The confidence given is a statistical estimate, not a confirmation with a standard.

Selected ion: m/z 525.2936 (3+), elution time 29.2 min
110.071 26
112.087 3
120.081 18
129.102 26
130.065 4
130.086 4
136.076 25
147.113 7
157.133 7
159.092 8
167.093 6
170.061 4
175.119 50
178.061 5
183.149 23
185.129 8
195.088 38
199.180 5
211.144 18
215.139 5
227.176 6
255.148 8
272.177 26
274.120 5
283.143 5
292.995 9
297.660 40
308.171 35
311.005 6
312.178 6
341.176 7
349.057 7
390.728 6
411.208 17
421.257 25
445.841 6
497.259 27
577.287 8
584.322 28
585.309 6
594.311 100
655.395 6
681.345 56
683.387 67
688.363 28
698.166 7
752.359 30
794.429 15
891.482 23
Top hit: GHLLYVPLSPGQHR (0.99)
Mods: none
Chemical formula: C72H112N22O18
Error: +4.1 ppm
Matched intensity: 72%
Cleavages seen: 11 of 13
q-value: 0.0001
Species: Mus musculus
Neutral mass: 1572.859 Da
Residues whose order the peaks leave open: G1-H2, G11-Q12
Ion assignments: 110.071 imm H | 112.087 imm R-17 | 136.076 imm Y | 167.093 a2 | 175.119 y1 | 183.149 int. PL-28 | 195.088 b2 | 199.180 int. LL-28 | 211.144 int. PL | 227.176 int. LL | 283.143 int. PGQ | 297.660 y5^2+ | 308.171 b3 | 312.178 y2 | 341.176 y6^2+ | 390.728 b7^2+ | 421.257 b4 | 497.259 y4 | 577.287 y5-17 | 584.322 b5 | 594.311 y5 | 655.395 a6 | 681.345 y6 | 683.387 b6 | 794.429 y7 | 891.482 y8

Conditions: In terms of species, the sample is from Mus musculus. Sample details: strain: GAN-KP gastric cancer cells; material: extracellular vesicles from conditioned medium. Proteins were digested with trypsin. Analysis was carried out on Q Exactive.